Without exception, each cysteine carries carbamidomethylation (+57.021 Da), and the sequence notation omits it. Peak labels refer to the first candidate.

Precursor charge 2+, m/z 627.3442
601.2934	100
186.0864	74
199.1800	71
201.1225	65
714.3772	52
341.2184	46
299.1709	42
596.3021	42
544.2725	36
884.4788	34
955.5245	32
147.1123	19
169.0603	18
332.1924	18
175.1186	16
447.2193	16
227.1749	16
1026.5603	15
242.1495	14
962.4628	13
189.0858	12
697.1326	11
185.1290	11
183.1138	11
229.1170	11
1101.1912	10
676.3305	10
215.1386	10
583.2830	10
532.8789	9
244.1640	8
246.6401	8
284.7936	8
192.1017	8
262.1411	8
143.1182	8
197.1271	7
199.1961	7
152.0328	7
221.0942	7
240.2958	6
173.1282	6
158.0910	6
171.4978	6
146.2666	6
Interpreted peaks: 147.1123 is y1 | 332.1924 is y4 | 447.2193 is y5 | 544.2725 is y6 | 601.2934 is y7 | 714.3772 is y8 | 884.4788 is y10 | 955.5245 is y11 | 186.0864 is b2 | 299.1709 is b3 | 169.0603 is b2-17 | 158.0910 is a2 | 185.1290 is int(LA) | 199.1800 is int(LI-28) | 227.1749 is int(LI) | 242.1495 is int(QL) | 341.2184 is int(GLIG)
Hits:
1) GQLAGLIGPN(+0.98)GAGK (confidence 0.99)
Molecular formula: C54H92N16O18
Cleavages seen: 9 of 13
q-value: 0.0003
Taxon: Bdellovibrio bacteriovorus
Observed mass: 1252.674 Da
Stretches of unproven order: G1-Q2, G5-L6, G11-G13

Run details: Conditions of this sample: organism: Bdellovibrio bacteriovorus; material: cells; extract: whole cell extract; method: Q Exactive, HCD, 120 min gradient. Proteins were proteolysed with trypsin. Acquired with HCD fragmentation.